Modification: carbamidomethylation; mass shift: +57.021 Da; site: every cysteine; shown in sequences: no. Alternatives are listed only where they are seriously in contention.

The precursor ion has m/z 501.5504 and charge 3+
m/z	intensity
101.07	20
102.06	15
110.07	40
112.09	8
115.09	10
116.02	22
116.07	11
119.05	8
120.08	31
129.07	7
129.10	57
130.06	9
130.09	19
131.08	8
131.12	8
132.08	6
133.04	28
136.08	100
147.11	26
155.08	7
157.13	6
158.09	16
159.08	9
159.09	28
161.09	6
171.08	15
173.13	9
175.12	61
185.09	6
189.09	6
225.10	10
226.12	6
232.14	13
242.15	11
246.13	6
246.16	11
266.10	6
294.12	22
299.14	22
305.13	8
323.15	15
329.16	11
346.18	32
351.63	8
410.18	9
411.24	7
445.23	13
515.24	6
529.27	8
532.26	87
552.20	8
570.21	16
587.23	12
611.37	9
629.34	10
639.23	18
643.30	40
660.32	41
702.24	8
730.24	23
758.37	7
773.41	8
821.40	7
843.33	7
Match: NAHSCCLQWNGR (99%)
Modifications: only the fixed ones
Calculated mass: 1501.6303 Da
Intensity explained: 49%
Protein match: E3 ubiquitin-protein ligase TRIM47 (TRIM47, Q96LD4)
Residues: 516-527
Fragment ions:
101.07	20	immonium Q
102.06	15	?
110.07	40	immonium H
112.09	8	immonium R-NH3
115.09	10	?
116.02	22	?
116.07	11	?
119.05	8	?
120.08	31	?
129.07	7	?
129.10	57	?
130.06	9	?
130.09	19	?
131.08	8	?
131.12	8	?
132.08	6	?
133.04	28	immonium C(cam)
136.08	100	?
147.11	26	?
155.08	7	?
157.13	6	?
158.09	16	a2
159.08	9	?
159.09	28	immonium W
161.09	6	?
171.08	15	?
173.13	9	?
175.12	61	y1
185.09	6	?
189.09	6	?
225.10	10	internal-HS
226.12	6	?
232.14	13	y2
242.15	11	internal-LQ
246.13	6	?
246.16	11	?
266.10	6	?
294.12	22	?
299.14	22	?
305.13	8	b3-H2O
323.15	15	b3
329.16	11	y3-NH3
346.18	32	y3
351.63	8	?
410.18	9	b4
411.24	7	?
445.23	13	?
515.24	6	y4-NH3
529.27	8	?
532.26	87	y4
552.20	8	b5-H2O
570.21	16	b5
587.23	12	?
611.37	9	?
629.34	10	?
639.23	18	?
643.30	40	y5-NH3
660.32	41	y5
702.24	8	a6
730.24	23	b6
758.37	7	?
773.41	8	y6
821.40	7	?
843.33	7	b7

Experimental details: The sample was obtained from Homo sapiens. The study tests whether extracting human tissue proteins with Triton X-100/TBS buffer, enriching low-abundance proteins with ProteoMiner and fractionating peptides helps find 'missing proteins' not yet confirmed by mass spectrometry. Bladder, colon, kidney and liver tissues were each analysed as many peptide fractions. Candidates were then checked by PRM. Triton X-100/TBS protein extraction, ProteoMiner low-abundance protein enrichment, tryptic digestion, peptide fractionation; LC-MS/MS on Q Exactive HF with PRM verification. Sample details: material: colon tissue; method: LC-MS/MS, Q Exactive HF. Cleaved with trypsin. Fragmentation by HCD.